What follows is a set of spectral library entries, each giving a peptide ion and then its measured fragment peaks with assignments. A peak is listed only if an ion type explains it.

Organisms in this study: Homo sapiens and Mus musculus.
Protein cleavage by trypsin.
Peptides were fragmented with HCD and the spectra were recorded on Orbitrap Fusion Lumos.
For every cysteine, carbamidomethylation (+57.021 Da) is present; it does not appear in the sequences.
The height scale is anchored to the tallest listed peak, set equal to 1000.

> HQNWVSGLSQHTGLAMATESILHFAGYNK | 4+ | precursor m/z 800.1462
147.113 Th / 308 y1;
159.092 Th / 138 immonium W;
249.098 Th / 217 b2-NH3;
261.156 Th / 290 y2;
266.125 Th / 785 b2;
362.157 Th / 176 b3-H2O;
418.707 Th / 355 y7++;
475.248 Th / 198 y8++;
481.241 Th / 270 y4;
552.278 Th / 324 y5;
566.247 Th / 183 b4;
575.306 Th / 235 y10++;
637.806 Th / 236 b11++;
665.318 Th / 270 b5;
688.334 Th / 391 b12++;
690.353 Th / 142 y12++;
699.346 Th / 701 y6;
716.842 Th / 136 b13++;
773.383 Th / 215 b14++;
773.882 Th / 238 b14++ 13C;
791.390 Th / 374 y14++;
795.894 Th / 756 prec-NH3++++;
796.144 Th / 793 prec-NH3++++ 13C;
808.900 Th / 463 b15++;
809.399 Th / 682 b15++ 13C;
826.909 Th / 168 y15++;
827.411 Th / 187 y15++ 13C;
836.405 Th / 1000 y7;
874.422 Th / 257 b16++;
874.923 Th / 417 b16++ 13C;
909.940 Th / 310 b17++;
910.441 Th / 585 b17++ 13C;
911.962 Th / 386 y17++;
922.454 Th / 216 b8;
949.489 Th / 691 y8;
960.461 Th / 166 b18++;
962.488 Th / 276 y18++;
962.988 Th / 378 y18++ 13C;
1009.486 Th / 179 b9;
1031.010 Th / 155 y19++;
1031.516 Th / 330 y19++ 13C;
1059.495 Th / 304 b20-H2O++;
1059.994 Th / 445 b20-NH3++;
1119.536 Th / 142 b10-H2O;
1137.544 Th / 359 b10;
1149.603 Th / 317 y10;
1278.644 Th / 170 y11;
1379.692 Th / 184 y12;
1450.729 Th / 134 y13
Confidence: 0.99

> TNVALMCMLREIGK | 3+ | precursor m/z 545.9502
143.118 Th / 74 VA-CO internal;
147.113 Th / 99 y1;
157.134 Th / 81 AL-CO internal;
171.113 Th / 63 VA internal;
185.129 Th / 56 AL internal;
186.124 Th / 122 y2-H2O;
188.103 Th / 83 a2;
198.088 Th / 64 b2-H2O;
199.072 Th / 93 b2-NH3;
204.134 Th / 273 y2;
214.119 Th / 40 NV internal;
216.098 Th / 952 b2;
217.137 Th / 75 LM-CO internal;
245.132 Th / 27 LM internal;
284.197 Th / 74 VAL internal;
285.156 Th / 22 NVA internal;
287.172 Th / 17 a3;
292.079 Th / 43 MC internal;
297.157 Th / 27 b3-H2O;
298.140 Th / 81 b3-NH3;
315.167 Th / 180 b3;
317.219 Th / 91 y3;
369.178 Th / 112 b4-NH3;
386.204 Th / 36 b4;
405.163 Th / 28 LMC internal;
446.262 Th / 28 y4;
503.763 Th / 178 y8++;
539.949 Th / 19 prec-H2O+++;
540.279 Th / 31 prec-NH3+++;
569.283 Th / 520 y9++;
602.363 Th / 98 y5;
625.826 Th / 751 y10++;
661.344 Th / 1000 y11++;
710.878 Th / 581 y12++;
715.447 Th / 86 y6;
759.388 Th / 28 y13-NH3++;
759.889 Th / 41 y13-NH3++ 13C;
767.899 Th / 92 y13++;
846.488 Th / 172 y7;
988.506 Th / 25 y8-H2O;
989.496 Th / 40 y8-NH3;
1006.516 Th / 359 y8;
1137.558 Th / 211 y9;
1250.642 Th / 52 y10;
1321.678 Th / 27 y11
Confidence: 0.99

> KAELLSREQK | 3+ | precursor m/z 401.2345
147.113 Th / 1000 y1;
183.113 Th / 66 b2-NH3;
200.140 Th / 254 b2;
213.124 Th / 41 b4-NH3++;
258.145 Th / 44 y2-NH3;
329.182 Th / 125 b3;
395.560 Th / 133 prec-NH3+++;
437.261 Th / 82 y7++;
492.778 Th / 48 y8-H2O++;
501.783 Th / 44 y8++;
537.302 Th / 177 y9++;
630.321 Th / 72 y5-NH3;
647.347 Th / 151 y5;
760.431 Th / 153 y6;
873.514 Th / 102 y7
Confidence: 0.99

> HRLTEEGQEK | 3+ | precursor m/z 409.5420
147.113 Th / 599 y1;
147.587 Th / 245 b2++;
186.087 Th / 208 GQ internal;
204.129 Th / 97 b3++;
241.082 Th / 230 EE-H2O internal;
245.648 Th / 341 b4-H2O++;
254.653 Th / 389 b4++;
258.109 Th / 73 QE internal;
258.145 Th / 456 y2-H2O;
259.093 Th / 71 EE internal;
276.156 Th / 272 y2;
277.141 Th / 291 b2-NH3;
294.168 Th / 434 b2;
297.120 Th / 150 EGQ-H2O internal;
298.104 Th / 145 EEG-H2O internal;
310.170 Th / 221 b5-H2O++;
315.130 Th / 172 EGQ internal;
316.114 Th / 55 EEG internal;
319.175 Th / 825 b5++;
374.691 Th / 144 b6-H2O++;
383.696 Th / 886 b6++;
386.203 Th / 57 y3-H2O;
387.188 Th / 112 y3-NH3;
390.225 Th / 87 b3-NH3;
403.202 Th / 255 b7-H2O++;
403.539 Th / 827 prec-H2O+++;
407.252 Th / 124 b3;
412.207 Th / 918 b7++;
444.210 Th / 65 y4-NH3;
461.236 Th / 720 y4;
467.231 Th / 252 y8++;
476.236 Th / 917 b8++;
480.305 Th / 57 a4;
490.289 Th / 128 b4-H2O;
491.274 Th / 100 b4-NH3;
508.300 Th / 282 b4;
531.753 Th / 99 b9-H2O++;
532.246 Th / 212 b9-NH3++;
536.276 Th / 85 y9-H2O++;
540.758 Th / 318 b9++;
545.281 Th / 482 y9++;
572.268 Th / 255 y5-H2O;
590.278 Th / 599 y5;
609.347 Th / 145 a5;
620.316 Th / 90 b5-NH3;
637.342 Th / 585 b5;
701.310 Th / 142 y6-H2O;
719.321 Th / 254 y6;
738.390 Th / 119 a6;
766.385 Th / 456 b6;
795.411 Th / 121 a7;
805.395 Th / 132 b7-H2O;
820.369 Th / 129 y7;
823.406 Th / 1000 b7;
923.469 Th / 174 a8;
933.454 Th / 138 y8;
951.464 Th / 493 b8
Confidence: 0.99

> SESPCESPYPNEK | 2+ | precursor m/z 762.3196
147.113 Th / 55 y1;
157.097 Th / 40 SP-CO internal;
185.092 Th / 47 SP internal;
189.087 Th / 165 a2;
199.071 Th / 23 b2-H2O;
212.103 Th / 30 PN internal;
217.082 Th / 346 b2;
230.096 Th / 79 PC-CO internal;
258.091 Th / 166 PC internal;
258.145 Th / 36 y2-H2O;
261.124 Th / 14 PY internal;
276.156 Th / 46 y2;
286.103 Th / 44 b3-H2O;
290.081 Th / 37 CE internal;
304.114 Th / 119 b3;
327.112 Th / 33 SPC-H2O internal;
341.146 Th / 65 PNE internal;
345.123 Th / 27 SPC internal;
373.172 Th / 22 y3-NH3;
377.113 Th / 34 CES internal;
383.156 Th / 40 b4-H2O;
387.133 Th / 138 PCE internal;
390.199 Th / 55 y3;
469.241 Th / 35 y4-H2O;
470.225 Th / 71 y4-NH3;
474.166 Th / 205 ESPC internal;
487.251 Th / 743 y4;
543.187 Th / 35 b5-H2O;
561.198 Th / 91 b5;
562.240 Th / 58 y9++;
571.218 Th / 18 PCESP internal;
601.259 Th / 24 PYPNE internal;
601.761 Th / 51 y10-H2O++;
610.766 Th / 1000 y10++;
632.303 Th / 15 y5-H2O;
633.291 Th / 15 y5-NH3;
645.277 Th / 119 y11-H2O++;
650.314 Th / 78 y5;
654.282 Th / 262 y11++;
672.228 Th / 31 b6-H2O;
690.242 Th / 35 b6;
729.357 Th / 19 y6-H2O;
730.345 Th / 13 y6-NH3;
734.281 Th / 96 PCESPY internal;
747.367 Th / 514 y6;
753.310 Th / 16 prec-H2O++;
759.261 Th / 23 b7-H2O;
777.273 Th / 28 b7;
816.389 Th / 38 y7-H2O;
834.399 Th / 473 y7;
945.429 Th / 62 y8-H2O;
963.441 Th / 339 y8;
1019.376 Th / 36 b9-H2O;
1037.387 Th / 48 b9;
1105.463 Th / 17 y9-H2O;
1106.447 Th / 20 y9-NH3;
1123.471 Th / 322 y9;
1202.517 Th / 24 y10-H2O;
1203.498 Th / 21 y10-NH3;
1220.523 Th / 502 y10;
1307.556 Th / 212 y11
Confidence: 0.99

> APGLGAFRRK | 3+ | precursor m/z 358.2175
141.102 Th / 70 a2;
143.118 Th / 95 GL-CO internal;
147.113 Th / 28 y1;
155.082 Th / 57 PG internal;
169.097 Th / 26 b2;
171.113 Th / 24 GL internal;
226.119 Th / 10 b3;
228.134 Th / 20 GLG internal;
303.214 Th / 14 y2;
334.539 Th / 242 y9+++;
367.725 Th / 76 y6++;
415.754 Th / 37 y7-NH3++;
424.267 Th / 102 y7++;
444.265 Th / 165 y8-NH3++;
452.778 Th / 1000 y8++;
492.792 Th / 53 y9-NH3++;
501.304 Th / 219 y9++;
589.359 Th / 22 y4-NH3;
660.394 Th / 18 y5-NH3;
717.415 Th / 133 y6-NH3;
734.442 Th / 13 y6;
887.520 Th / 35 y8-NH3
Confidence: 0.99